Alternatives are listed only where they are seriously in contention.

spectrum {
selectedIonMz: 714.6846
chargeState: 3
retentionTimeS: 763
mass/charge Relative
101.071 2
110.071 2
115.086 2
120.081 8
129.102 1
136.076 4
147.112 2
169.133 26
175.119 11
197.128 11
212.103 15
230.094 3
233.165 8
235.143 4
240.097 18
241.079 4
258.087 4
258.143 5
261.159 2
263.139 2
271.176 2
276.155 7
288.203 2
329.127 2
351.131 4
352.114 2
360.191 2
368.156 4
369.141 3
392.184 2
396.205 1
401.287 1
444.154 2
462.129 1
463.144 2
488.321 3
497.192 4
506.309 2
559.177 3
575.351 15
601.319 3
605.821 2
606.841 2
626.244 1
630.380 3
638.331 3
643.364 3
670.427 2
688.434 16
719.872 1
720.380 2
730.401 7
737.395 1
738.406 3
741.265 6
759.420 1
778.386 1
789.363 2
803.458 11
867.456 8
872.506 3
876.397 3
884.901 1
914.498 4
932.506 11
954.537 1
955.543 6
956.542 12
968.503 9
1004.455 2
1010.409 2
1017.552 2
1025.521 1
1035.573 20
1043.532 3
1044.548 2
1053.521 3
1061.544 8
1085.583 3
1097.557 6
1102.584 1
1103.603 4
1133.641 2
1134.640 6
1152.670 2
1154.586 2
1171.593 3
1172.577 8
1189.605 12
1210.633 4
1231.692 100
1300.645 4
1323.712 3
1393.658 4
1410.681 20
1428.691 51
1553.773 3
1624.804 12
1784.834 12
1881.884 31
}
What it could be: {"LFPC[Carbamidomethyl]ADDLLETHSHFLAR": "98%"}
Modified residues: carbamidomethylation on C4
Monoisotopic mass: 2141.0364 Da
Error: -2.1 ppm
Matched intensity: 22%
Backbone bonds with an ion: 14 of 17
Precursor neutral mass: 2141.032 Da
Order taken from the database: L1-F2, F15-A17
Annotation: [(110.071, "immonium H"), (120.081, "immonium F"), (175.119, "y1"), (233.165, "a2"), (261.159, "b2"), (329.127, "PC[Carbamidomethyl]A internal"), (368.156, "ETH internal"), (444.154, "PC[Carbamidomethyl]AD internal"), (462.129, "C[Carbamidomethyl]ADD internal"), (506.309, "y4"), (559.177, "PC[Carbamidomethyl]ADD internal"), (605.821, "y10 2+"), (643.364, "y5"), (719.872, "y12 2+"), (720.380, "y12 2+ isotope"), (730.401, "y6"), (867.456, "y7"), (968.503, "y8"), (1097.557, "y9"), (1210.633, "y10"), (1323.712, "y11"), (1553.773, "y13"), (1624.804, "y14"), (1784.834, "y15"), (1881.884, "y16")]

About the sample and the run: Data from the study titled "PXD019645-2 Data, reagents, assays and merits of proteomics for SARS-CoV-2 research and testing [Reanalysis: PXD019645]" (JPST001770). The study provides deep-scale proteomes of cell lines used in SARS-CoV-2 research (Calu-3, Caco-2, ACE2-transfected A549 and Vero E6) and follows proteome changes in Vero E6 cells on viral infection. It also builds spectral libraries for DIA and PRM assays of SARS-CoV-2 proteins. Digestion was done with trypsin. For these measurements the instrument was Orbitrap Fusion Lumos.